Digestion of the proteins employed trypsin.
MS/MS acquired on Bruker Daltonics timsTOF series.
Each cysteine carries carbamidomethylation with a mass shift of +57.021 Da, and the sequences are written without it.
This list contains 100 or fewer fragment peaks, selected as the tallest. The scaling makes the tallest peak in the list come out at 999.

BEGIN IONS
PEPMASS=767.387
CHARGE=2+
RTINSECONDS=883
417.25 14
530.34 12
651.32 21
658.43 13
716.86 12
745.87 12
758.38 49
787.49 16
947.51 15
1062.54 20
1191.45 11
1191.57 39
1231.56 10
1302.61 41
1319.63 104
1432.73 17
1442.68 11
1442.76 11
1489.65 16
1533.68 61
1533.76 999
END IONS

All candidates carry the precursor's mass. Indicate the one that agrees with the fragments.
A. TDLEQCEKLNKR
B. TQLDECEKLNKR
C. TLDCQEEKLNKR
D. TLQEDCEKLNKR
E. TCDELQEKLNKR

Selected: D, TLQEDCEKLNKR. Matching the b and y ions to the spectrum gives 8 for A, 9 for B, 8 for C, 11 for D and 7 for E.

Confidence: confident
Assignments:
ion	m/z
y3	417.25
y4	530.34
y5	658.43
y6	787.49
y7	947.51
y8	1062.54
y9	1191.57
y10	1319.63
y11	1432.73
y11++	716.86
b10	1231.56
y10-NH3	1302.61
y10-H2O++	651.32
precursor-H2O++	758.38
precursor	1533.76